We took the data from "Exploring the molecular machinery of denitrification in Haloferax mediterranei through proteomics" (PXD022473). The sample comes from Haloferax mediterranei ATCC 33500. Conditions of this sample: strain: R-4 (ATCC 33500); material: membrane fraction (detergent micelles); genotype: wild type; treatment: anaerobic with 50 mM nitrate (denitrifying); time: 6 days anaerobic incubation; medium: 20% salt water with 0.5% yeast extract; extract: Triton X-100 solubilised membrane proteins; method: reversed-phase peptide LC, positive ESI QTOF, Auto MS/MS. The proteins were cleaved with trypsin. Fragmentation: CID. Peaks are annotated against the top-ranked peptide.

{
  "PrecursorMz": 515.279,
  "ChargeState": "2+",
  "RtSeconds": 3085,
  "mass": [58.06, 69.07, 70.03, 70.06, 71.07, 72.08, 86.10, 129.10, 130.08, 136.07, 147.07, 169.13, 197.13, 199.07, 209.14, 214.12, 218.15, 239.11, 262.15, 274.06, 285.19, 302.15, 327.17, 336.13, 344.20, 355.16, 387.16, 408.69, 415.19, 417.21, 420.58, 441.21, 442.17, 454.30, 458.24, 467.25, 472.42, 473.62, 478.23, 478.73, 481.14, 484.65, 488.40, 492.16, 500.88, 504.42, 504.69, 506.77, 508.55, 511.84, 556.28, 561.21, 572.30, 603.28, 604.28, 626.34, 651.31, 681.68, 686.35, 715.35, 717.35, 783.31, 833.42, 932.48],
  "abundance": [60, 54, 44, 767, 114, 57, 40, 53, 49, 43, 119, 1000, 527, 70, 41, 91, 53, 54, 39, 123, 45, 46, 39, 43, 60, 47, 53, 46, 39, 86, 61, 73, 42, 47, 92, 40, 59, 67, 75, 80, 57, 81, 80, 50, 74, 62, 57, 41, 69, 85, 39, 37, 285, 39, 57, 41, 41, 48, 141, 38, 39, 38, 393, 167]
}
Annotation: 218.15 [y2 +AK], 572.30 [y5 +PEQ], 686.35 [y6 +N], 833.42 [y7 +F], 417.21 [y7²⁺], 932.48 [y8 +V], 197.13 [b2 +PV], 344.20 [b3 +F], 458.24 [b4 +N], 130.08 [y1-NH3], 408.69 [y7-NH3²⁺], 441.21 [b4-NH3], 169.13 [a2], 506.77 [precursor-NH3²⁺], 70.06 [P immonium], 72.08 [V immonium], 71.07 [P immonium+i]
Proposed peptide: PVFNPEQAK [strong, 90%]
Chemical formula: C47H72N12O14
Explained intensity: 60%
Bonds covered: 5 of 8
Protein match: Nitrous-oxide reductase (nosZ, I3R9L6)
Organism: Haloferax mediterranei
Cleavage: one end was not made by the enzyme
Residues the ladder does not order: P5-Q7, A8-K9